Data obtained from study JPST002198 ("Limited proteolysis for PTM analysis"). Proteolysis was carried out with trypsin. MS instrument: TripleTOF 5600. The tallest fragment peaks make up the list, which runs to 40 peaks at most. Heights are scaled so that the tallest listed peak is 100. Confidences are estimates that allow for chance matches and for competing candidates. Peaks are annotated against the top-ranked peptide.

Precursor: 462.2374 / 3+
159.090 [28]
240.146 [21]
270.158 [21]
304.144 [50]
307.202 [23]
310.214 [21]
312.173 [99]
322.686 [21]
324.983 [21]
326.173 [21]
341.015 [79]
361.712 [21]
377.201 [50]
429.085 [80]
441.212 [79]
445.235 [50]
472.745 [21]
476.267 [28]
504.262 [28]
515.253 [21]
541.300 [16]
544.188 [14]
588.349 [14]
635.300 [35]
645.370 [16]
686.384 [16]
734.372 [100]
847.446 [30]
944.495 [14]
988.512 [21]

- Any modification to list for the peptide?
  Yes - oxidation on M1.

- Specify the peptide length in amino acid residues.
  11 residues.

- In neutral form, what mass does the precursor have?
  The m/z less the proton mass (1.00728), all multiplied by 3, is 1383.690 Da.

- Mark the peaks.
  * 159.09 = Imm-W
* 240.15 = b2-CH4SO
* 304.14 = b2
* 310.21 = int(PLV)
* 326.17 = b5²⁺
* 377.20 = b3-CH4SO
* 504.26 = y4
* 635.30 = y5
* 734.37 = y6
* 847.45 = y7
* 944.50 = y8
* 988.51 = b9-CH4SO

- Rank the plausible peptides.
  {"M[Oxidation]RHPLVMGNWK": 0.99}

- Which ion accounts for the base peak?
  The peak at m/z 734.372 is the ion y6, which here means the last 6 residues (VMGNWK), charge 1+.

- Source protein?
  Triosephosphate isomerase (tpiA, P0A860, Escherichia coli), residues 1 to 11.

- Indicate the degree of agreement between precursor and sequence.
  Compared with the calculated m/z (462.2374), the error amounts to 0.0 ppm.

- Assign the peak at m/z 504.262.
  m/z 504.262 is identified as y4, representing the last 4 residues (GNWK), charge 1+.